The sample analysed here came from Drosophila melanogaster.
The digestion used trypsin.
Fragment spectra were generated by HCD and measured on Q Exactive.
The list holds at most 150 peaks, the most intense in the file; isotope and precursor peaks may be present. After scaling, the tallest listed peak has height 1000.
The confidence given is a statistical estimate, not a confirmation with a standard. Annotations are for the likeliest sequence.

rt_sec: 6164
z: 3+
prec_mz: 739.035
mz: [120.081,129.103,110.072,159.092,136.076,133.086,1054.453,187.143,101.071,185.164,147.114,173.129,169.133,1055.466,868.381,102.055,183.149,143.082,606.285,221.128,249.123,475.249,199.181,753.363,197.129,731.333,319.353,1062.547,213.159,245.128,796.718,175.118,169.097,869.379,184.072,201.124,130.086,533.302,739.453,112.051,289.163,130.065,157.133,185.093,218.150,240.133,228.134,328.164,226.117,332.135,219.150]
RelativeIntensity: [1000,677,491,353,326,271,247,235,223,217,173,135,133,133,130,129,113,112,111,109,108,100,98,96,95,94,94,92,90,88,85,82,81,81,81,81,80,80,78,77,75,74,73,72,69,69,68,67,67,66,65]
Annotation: 147.114 [y1 +K], 218.150 [y2 +A], 475.249 [y4 +QE], 606.285 [y5 +M], 753.363 [y6 +F], 868.381 [y7 +D], 1054.453 [y8 +W], 129.103 [b2²⁺ +KK], 1062.547 [b9], 130.086 [y1-NH3], 201.124 [y2-NH3], 185.093 [PS internal], 221.128 [FT-CO internal], 245.128 [PF internal], 249.123 [FT internal], 101.071 [Q immonium], 102.055 [E immonium], 120.081 [F immonium], 159.092 [W immonium], 869.379 [y7+i]
Assignment: KKPSPFTFEVWDFMQEAK
Probability: 0.99
Formula: C105H151N23O28S
Monoisotopic mass: 2214.0820 Da